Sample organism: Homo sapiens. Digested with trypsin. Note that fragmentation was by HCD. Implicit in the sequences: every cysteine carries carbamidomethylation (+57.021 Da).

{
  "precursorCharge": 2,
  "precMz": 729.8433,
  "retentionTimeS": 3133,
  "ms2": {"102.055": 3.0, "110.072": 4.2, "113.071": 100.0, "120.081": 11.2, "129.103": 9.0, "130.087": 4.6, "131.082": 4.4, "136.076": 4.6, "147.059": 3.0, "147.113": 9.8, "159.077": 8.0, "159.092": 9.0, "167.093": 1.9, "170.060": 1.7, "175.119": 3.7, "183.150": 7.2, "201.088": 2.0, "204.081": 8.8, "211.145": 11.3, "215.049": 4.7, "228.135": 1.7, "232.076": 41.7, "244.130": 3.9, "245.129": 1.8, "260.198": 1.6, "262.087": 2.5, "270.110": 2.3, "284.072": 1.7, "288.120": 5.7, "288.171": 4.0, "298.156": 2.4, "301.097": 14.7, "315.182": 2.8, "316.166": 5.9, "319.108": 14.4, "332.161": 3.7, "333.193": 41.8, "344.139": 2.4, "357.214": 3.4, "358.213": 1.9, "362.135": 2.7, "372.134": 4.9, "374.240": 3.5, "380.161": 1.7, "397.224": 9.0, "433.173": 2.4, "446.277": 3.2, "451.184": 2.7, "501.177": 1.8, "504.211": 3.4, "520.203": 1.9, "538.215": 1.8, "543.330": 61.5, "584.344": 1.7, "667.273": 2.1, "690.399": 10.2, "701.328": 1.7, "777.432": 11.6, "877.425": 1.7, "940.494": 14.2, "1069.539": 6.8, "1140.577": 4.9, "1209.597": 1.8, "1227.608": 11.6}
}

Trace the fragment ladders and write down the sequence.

The precursor ion (m/z 729.8433, charge 2+) has a neutral mass of 1457.672 Da.

y ions: C-terminus first, starting mass water plus a proton (19.018):
y1 147.113: +128.095 = K
y2 333.193: +186.080 = W
y3 446.277: +113.084 = L/I
y4 543.330: +97.053 = P
y5 690.399: +147.069 = F
y6 777.432: +87.033 = S
y7 940.494: +163.062 = Y
y8 1069.539: +129.045 = E
y9 1140.577: +71.038 = A
y10 1227.608: +87.031 = S
Gap between the last y ion and the whole peptide (MH+): 231.07 = perhaps A + C(+57.02) (order unknown)

b series (read from the N-terminus; start 1.007, a proton):
b2 232.076: +231.069 = perhaps A + C(+57.02) (order unknown)
b3 319.108: +87.032 = S

Sequence with mass gaps: [231.069 Da]SAEYSFPLWK. L is written for L/I.

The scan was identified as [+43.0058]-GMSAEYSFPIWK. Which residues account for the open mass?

The gap of 231.069 is [+43.0058]-GM, calculated 231.068.
Calculated mass 1457.665 Da; observed 1457.672 Da.

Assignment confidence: almost certain
Identified fragments: 102.055 imm. E, 120.081 imm. F, 129.103 y1-H2O+, 130.087 y1-NH3+, 131.082 internal-SA-CO, 136.076 imm. Y, 147.113 y1+, 159.077 internal-SA, 159.092 imm. W, 183.150 internal-PI-CO, 201.088 internal-AE, 204.081 a2+, 211.145 internal-PI, 232.076 b2+, 245.129 internal-FP, 270.110 internal-SAE-H2O, 288.120 internal-SAE, 301.097 b3-H2O+, 315.182 y2-H2O+, 316.166 y2-NH3+, 319.108 b3+, 332.161 internal-SFP, 333.193 y2+, 358.213 internal-FPI, 372.134 b4-H2O+, 397.224 internal-PIW, 446.277 y3+, 451.184 internal-SAEY, 501.177 b5-H2O+, 543.330 y4+, 690.399 y5+, 777.432 y6+, 940.494 y7+, 1069.539 y8+, 1140.577 y9+, 1209.597 y10-H2O+, 1227.608 y10+